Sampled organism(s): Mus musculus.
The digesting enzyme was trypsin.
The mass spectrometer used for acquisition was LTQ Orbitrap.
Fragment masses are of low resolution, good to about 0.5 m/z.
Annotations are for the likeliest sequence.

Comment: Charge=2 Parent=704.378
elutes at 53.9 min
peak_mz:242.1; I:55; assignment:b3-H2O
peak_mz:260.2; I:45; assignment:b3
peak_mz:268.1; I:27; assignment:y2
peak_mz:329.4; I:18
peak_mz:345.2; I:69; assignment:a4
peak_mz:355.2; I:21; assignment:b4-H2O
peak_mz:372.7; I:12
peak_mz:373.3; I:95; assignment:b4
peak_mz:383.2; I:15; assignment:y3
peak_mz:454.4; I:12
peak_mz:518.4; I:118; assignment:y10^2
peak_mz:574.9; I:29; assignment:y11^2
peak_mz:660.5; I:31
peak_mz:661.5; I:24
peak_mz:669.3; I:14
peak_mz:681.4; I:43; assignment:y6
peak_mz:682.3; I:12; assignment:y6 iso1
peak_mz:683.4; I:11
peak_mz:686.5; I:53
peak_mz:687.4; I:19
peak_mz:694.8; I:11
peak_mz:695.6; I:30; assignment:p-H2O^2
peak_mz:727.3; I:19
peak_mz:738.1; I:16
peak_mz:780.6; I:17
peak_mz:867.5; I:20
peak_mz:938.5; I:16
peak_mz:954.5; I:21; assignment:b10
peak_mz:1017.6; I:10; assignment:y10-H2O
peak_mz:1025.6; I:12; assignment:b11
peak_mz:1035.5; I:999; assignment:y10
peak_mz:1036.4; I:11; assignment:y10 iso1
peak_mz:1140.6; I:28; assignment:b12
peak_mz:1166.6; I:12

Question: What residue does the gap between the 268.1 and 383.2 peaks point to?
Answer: The observed gap, 115.1, agrees with the residue mass of aspartate (D), 115.0.

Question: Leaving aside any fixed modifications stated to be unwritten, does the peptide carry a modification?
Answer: Yes (a heavy SILAC label on R14).

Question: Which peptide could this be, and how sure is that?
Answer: TSAIPASVNLADSR(+6), 99%

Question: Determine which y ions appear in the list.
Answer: y2, y3, y6, y10 and y11.